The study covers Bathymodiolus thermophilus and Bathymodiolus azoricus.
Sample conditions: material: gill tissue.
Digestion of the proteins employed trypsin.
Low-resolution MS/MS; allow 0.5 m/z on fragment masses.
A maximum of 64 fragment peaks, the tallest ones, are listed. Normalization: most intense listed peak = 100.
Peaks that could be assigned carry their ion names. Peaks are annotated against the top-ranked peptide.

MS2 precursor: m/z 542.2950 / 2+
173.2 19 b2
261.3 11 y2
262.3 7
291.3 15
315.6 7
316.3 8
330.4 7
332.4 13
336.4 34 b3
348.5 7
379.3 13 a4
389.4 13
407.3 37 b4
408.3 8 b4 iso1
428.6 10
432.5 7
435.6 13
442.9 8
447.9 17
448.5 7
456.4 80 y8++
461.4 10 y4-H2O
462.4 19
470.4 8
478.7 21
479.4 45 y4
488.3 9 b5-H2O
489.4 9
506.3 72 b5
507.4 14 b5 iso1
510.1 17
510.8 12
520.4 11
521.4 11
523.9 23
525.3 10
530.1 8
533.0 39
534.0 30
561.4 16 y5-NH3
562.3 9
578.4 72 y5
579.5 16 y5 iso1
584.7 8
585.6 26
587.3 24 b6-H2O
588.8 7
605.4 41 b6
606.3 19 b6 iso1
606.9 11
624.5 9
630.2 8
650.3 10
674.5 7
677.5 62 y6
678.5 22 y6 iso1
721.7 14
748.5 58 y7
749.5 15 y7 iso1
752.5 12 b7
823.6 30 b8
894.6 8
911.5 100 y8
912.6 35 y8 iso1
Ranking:
- TAYAVVFANK [99%]
PTMs: none
Formula: C51H78N12O14
Calculated mass: 1082.5760 Da
Precursor error: -0.6 ppm
Backbone bonds with an ion: 7 of 9
Precursor neutral mass: 1082.575 Da